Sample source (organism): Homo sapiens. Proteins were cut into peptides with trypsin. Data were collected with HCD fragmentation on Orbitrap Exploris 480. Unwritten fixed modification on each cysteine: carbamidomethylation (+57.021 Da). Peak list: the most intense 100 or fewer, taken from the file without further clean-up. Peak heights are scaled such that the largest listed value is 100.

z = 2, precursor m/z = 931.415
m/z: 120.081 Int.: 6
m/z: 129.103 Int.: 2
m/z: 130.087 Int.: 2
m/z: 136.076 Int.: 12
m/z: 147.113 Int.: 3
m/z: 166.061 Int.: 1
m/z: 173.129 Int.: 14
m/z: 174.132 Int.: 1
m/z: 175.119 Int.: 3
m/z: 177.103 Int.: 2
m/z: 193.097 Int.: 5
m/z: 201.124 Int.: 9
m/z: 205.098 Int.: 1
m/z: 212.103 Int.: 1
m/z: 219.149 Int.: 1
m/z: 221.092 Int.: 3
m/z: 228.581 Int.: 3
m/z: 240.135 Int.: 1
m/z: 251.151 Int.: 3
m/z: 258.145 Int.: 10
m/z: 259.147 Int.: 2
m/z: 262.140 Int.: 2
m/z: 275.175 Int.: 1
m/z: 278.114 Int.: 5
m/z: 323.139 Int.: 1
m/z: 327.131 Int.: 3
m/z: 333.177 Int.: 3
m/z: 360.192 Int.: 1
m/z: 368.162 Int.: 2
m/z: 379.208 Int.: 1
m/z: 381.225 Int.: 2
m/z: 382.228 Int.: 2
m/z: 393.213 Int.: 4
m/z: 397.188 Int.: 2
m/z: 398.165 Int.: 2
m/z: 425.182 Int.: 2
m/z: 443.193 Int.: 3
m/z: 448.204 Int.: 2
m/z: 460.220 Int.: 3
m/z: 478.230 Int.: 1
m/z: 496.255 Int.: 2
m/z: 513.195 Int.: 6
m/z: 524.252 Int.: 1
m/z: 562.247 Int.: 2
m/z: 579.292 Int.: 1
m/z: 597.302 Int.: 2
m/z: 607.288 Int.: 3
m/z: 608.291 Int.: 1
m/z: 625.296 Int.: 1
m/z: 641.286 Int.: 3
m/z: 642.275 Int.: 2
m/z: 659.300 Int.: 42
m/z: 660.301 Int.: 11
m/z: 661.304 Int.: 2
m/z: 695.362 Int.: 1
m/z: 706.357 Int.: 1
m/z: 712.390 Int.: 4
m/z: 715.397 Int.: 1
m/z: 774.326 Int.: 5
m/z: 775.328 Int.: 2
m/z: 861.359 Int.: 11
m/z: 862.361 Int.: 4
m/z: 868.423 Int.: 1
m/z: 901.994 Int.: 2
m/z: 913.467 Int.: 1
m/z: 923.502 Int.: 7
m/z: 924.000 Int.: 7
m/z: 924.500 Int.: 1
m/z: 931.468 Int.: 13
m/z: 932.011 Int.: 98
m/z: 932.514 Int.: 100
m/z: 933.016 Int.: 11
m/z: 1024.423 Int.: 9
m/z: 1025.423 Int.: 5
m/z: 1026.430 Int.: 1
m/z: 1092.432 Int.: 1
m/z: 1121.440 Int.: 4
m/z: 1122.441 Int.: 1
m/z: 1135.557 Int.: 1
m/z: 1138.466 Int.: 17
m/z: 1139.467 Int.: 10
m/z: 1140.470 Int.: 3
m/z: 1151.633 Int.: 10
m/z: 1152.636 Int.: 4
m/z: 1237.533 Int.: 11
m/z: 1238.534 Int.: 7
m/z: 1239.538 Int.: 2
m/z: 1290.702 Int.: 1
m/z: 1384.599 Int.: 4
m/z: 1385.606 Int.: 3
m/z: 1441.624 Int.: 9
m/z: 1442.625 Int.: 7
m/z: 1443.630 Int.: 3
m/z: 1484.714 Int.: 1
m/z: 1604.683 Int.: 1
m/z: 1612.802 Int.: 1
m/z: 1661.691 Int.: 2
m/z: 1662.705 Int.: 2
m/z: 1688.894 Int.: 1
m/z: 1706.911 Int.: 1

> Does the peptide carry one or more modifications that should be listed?
None to report.

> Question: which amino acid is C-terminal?
Lysine, symbol K.

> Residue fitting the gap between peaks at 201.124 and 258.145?
The spacing comes out at 57.021. That corresponds to glycine (G), residue mass 57.021.

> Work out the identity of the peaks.
147.113: y1 +K, 262.140: y2 +D, 333.177: y3 +A, 448.204: y4 +D, 562.247: y5 +N, 659.300: y6 +P, 774.326: y7 +D, 861.359: y8 +S, 1024.423: y9 +Y, 1138.466: y10 +N, 1237.533: y11 +V, 1384.599: y12 +F, 1441.624: y13 +G, 1604.683: y14 +Y, 201.124: b2 +SL, 258.145: b3 +G, 478.230: b5 +YG, 625.296: b6 +F, 129.103: y1-H2O, 130.087: y1-NH3, 641.286: y6-H2O, 642.275: y6-NH3, 1121.440: y10-NH3, 240.135: b3-H2O, 460.220: b5-H2O, 607.288: b6-H2O, 706.357: b7-H2O, 173.129: a2, 597.302: a6, 177.103: internal-GF-CO, 193.097: internal-GY-CO, 205.098: internal-GF, 212.103: internal-PN, 221.092: internal-GY, 278.114: internal-NY, 327.131: internal-DPN, 368.162: internal-YGF, 398.165: internal-PNDA, 425.182: internal-GYGF, 513.195: internal-PNDAD, 524.252: internal-FVNY, 120.081: immonium F, 136.076: immonium Y, 174.132: a2 13C, 259.147: b3 13C, 608.291: b6-H2O 13C, 660.301: y6 13C, 661.304: y6 13C2, 775.328: y7 13C, 862.361: y8 13C, 1025.423: y9 13C, 1026.430: y9 13C2, 1122.441: y10-NH3 13C, 1139.467: y10 13C, 1140.470: y10 13C2, 1238.534: y11 13C, 1239.538: y11 13C2, 1385.606: y12 13C, 1442.625: y13 13C, 1443.630: y13 13C2

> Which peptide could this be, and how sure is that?
#1 SLGYGFVNYSDPNDADK (confidence 0.99)

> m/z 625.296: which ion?
m/z: 625.296 | Ion: b6 | Description: the first 6 residues (SLGYGF), charge 1+